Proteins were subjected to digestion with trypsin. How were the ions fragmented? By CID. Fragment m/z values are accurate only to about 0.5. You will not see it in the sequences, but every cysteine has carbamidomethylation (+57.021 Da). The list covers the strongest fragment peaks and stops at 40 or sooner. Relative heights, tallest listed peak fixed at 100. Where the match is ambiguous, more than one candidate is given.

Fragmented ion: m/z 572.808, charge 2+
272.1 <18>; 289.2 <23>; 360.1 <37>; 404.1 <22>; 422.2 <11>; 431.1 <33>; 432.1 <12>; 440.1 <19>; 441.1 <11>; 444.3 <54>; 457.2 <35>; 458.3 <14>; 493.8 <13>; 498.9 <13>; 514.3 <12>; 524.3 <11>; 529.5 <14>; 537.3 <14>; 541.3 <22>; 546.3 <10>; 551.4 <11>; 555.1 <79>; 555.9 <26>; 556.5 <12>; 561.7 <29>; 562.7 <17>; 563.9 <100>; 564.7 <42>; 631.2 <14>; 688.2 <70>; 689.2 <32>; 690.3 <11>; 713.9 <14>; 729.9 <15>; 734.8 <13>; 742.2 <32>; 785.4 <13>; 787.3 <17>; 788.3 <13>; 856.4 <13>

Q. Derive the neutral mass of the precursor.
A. By the relation M = (m/z − 1.00728) × 2, M is 1143.601 Da.

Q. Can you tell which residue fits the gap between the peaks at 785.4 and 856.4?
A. With a residue mass of 71.0, alanine (A) matches the gap of 71.0.

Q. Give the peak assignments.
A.
mz,ion
289.2,y(3)
360.1,y(4)
431.1,y(5)
432.1,y(5) 13C
440.1,b(5)-NH3
457.2,b(5)
493.8,y(11)^2
514.3,b(6)
563.9,p-H2O^2
631.2,y(7)
688.2,y(8)
689.2,y(8) 13C
785.4,b(9)
787.3,y(9)
856.4,b(10)

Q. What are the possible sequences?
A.
1) GTAQVGSIAAGGR: 0.95

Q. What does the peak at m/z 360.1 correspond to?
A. Identity of m/z 360.1: y(4) - the last 4 residues (AGGR), charge 1+.

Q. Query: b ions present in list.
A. b5, b6, b9 and b10.